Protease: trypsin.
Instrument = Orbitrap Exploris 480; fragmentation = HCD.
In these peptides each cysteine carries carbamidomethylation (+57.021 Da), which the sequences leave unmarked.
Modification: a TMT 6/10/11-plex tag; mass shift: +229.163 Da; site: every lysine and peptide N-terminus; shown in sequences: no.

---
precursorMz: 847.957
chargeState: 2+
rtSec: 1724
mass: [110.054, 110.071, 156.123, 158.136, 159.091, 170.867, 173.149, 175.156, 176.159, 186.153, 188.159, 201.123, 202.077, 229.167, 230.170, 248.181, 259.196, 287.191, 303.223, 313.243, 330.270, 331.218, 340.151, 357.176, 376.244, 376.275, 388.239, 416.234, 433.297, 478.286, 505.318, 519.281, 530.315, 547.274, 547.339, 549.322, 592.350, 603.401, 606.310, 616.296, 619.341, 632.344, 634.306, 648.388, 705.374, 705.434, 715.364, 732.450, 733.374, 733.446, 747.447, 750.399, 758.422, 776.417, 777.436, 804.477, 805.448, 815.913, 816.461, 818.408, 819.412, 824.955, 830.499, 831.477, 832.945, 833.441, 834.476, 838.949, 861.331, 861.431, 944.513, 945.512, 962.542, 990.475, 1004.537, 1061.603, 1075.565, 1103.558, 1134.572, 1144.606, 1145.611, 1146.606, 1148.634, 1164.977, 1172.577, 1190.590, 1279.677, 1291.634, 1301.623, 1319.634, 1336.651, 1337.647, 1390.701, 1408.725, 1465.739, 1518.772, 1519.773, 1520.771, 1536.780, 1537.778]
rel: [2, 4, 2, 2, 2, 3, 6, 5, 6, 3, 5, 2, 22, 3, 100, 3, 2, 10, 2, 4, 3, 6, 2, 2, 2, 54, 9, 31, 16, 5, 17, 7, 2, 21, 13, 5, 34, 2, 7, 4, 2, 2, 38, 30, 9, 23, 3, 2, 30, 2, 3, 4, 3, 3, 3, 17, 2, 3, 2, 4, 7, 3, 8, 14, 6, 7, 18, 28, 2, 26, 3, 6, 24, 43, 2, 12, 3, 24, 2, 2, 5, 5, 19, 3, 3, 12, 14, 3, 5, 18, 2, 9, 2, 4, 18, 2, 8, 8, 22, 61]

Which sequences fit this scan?
GEMSVQELSEK
Match confidence: confident, 99%

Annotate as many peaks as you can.
201.123 internal-LS, 230.170 cleaved tag, 259.196 a1, 287.191 b1, 357.176 internal-VQE, 376.275 y1, 388.239 a2, 416.234 b2, 505.318 y2, 519.281 a3, 547.274 b3, 592.350 y3, 606.310 a4, 616.296 b4-H2O, 634.306 b4, 705.374 a5, 705.434 y4, 715.364 b5-H2O, 733.374 b5, 816.461 y5-H2O, 833.441 a6, 834.476 y5, 838.949 p-H2O²⁺, 861.431 b6, 945.512 y6-NH3, 962.542 y6, 990.475 b7, 1061.603 y7, 1075.565 a8, 1103.558 b8, 1148.634 y8, 1172.577 b9-H2O, 1190.590 b9, 1279.677 y9, 1291.634 a10, 1301.623 b10-H2O, 1319.634 b10, 1390.701 y10-H2O, 1408.725 y10